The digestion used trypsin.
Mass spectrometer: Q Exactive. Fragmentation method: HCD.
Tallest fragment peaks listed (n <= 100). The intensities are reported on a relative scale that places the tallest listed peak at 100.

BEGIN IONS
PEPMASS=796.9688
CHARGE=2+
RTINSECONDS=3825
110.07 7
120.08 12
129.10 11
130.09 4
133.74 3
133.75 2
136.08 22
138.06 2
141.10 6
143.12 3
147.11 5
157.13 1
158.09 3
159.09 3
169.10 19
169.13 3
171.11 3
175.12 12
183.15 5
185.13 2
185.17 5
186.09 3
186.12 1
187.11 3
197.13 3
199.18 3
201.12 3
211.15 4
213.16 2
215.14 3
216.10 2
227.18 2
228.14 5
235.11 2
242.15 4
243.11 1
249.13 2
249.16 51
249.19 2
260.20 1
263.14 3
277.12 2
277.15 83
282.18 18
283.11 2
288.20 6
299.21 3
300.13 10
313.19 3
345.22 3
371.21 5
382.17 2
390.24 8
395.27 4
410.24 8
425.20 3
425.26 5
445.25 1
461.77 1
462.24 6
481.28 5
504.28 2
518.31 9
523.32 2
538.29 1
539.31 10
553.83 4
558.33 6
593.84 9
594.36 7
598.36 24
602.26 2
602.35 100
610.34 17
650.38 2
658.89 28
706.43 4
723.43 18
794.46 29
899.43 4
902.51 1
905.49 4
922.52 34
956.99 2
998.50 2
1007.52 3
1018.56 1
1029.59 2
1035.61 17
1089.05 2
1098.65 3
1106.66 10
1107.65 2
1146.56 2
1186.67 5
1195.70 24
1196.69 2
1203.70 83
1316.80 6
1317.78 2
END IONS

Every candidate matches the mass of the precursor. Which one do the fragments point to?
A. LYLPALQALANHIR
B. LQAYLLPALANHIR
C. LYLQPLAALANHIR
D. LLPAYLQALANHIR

A, which is LYLPALQALANHIR.

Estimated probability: 0.99
Peak assignments: 110.07 imm H; 136.08 imm Y; 141.10 int(PA-28); 157.13 int(AL-28); 158.09 y1-17; 169.10 int(PA); 175.12 y1; 183.15 int(LP-28); 185.13 int(AL); 186.09 int(AN); 211.15 int(LP); 242.15 int(LQ); 249.16 a2; 277.15 b2; 282.18 int(LPA); 288.20 y2; 313.19 int(ALQ); 390.24 b3; 395.27 int(LPAL); 410.24 int(PALQ); 425.26 y3; 445.25 int(YLPA); 461.77 y8(2+); 481.28 int(PALQA); 518.31 y9(2+); 539.31 y4; 553.83 y10(2+); 558.33 b5; 593.84 y11-17(2+); 594.36 int(PALQAL); 602.35 y11(2+); 610.34 y5; 650.38 y12-17(2+); 658.89 y12(2+); 723.43 y6; 794.46 y7; 905.49 y8-17; 922.52 y8; 1035.61 y9; 1106.66 y10; 1186.67 y11-17; 1203.70 y11; 1316.80 y12